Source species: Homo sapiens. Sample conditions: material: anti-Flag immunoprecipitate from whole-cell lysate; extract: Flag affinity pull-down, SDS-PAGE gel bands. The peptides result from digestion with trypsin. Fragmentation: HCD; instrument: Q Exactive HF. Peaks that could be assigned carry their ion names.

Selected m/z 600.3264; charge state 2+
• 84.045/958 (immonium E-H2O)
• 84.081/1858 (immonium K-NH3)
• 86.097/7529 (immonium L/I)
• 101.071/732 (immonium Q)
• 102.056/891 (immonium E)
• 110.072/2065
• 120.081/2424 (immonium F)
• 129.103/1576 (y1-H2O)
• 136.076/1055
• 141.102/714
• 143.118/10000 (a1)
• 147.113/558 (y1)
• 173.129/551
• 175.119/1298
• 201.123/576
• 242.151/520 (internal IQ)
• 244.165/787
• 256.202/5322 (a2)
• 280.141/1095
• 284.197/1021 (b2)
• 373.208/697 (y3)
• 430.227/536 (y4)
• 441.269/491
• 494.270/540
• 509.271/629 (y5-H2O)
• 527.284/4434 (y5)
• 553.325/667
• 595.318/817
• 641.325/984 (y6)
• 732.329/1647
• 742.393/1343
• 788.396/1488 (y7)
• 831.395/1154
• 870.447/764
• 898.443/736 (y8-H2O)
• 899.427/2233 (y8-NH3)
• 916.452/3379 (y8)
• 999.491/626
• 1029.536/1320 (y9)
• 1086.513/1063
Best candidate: [Carbamidomethyl]-IIQFNPGPEK
How sure: 85%
Modified residues: carbamidomethylation on the N-terminus | Formula: C55H86N14O16 | Theoretical neutral mass: 1198.6346 Da | Error: +3.0 ppm | Share of listed intensity explained: 74% | Cleavages seen: 8 of 9 | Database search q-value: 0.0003 | Neutral mass: 1198.638 Da | Residues the ladder does not order: P8-E9